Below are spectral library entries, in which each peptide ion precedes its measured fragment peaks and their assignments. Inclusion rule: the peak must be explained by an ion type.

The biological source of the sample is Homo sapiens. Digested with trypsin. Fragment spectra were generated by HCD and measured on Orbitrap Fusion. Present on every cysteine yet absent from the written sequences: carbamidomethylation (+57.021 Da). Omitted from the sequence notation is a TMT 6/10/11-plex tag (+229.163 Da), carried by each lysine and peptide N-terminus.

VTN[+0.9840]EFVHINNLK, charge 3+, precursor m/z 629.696
1. 120.080	385 (immonium F)
2. 223.154	249 (internal HI-CO)
3. 230.170	963 (intact tag)
4. 251.150	132 (internal HI)
5. 301.242	82 (a1)
6. 329.237	137 (b1)
7. 376.275	589 (y1)
8. 430.286	145 (b2)
9. 484.295	77 (y6++)
10. 489.359	253 (y2)
11. 529.279	168 (b7++)
12. 545.312	543 (b3)
13. 586.375	54 (y3-NH3)
14. 603.401	265 (y3)
15. 674.354	605 (b4)
16. 700.421	173 (y4-NH3)
17. 717.444	715 (y4)
18. 793.425	181 (a5)
19. 821.423	850 (b5)
20. 830.529	367 (y5)
21. 892.496	292 (a6)
22. 920.492	999 (b6)
23. 967.584	92 (y6)
Est. probability: 99%

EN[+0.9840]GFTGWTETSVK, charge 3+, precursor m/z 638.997
1. 120.080	304 (immonium F)
2. 159.091	793 (immonium W)
3. 203.102	98 (internal TE-CO)
4. 213.087	94 (internal TE-H2O)
5. 230.170	848 (intact tag)
6. 231.098	95 (internal TE)
7. 359.212	115 (b1)
8. 376.275	999 (y1)
9. 474.240	475 (b2)
10. 475.343	402 (y2)
11. 531.261	137 (b3)
12. 562.373	399 (y3)
13. 663.420	309 (y4)
14. 678.321	168 (b4)
15. 761.366	57 (b5-H2O)
16. 774.446	104 (y5-H2O)
17. 779.370	140 (b5)
18. 818.379	54 (b6-H2O)
19. 836.395	465 (b6)
20. 875.504	50 (y6-H2O)
21. 893.519	121 (y6)
22. 994.476	168 (a7)
23. 1022.474	100 (b7)
Est. probability: 99%

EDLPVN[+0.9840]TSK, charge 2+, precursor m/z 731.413
1. 230.169	999 (intact tag)
2. 359.210	58 (b1)
3. 376.275	228 (y1)
4. 463.307	56 (y2)
5. 474.238	546 (b2)
6. 564.351	345 (y3)
7. 587.320	164 (b3)
8. 679.380	221 (y4)
9. 684.378	76 (b4)
10. 722.417	141 (parent-H2O++)
11. 783.449	54 (b5)
12. 875.500	181 (y6)
13. 898.469	134 (b6)
14. 988.578	55 (y7)
Est. probability: 99%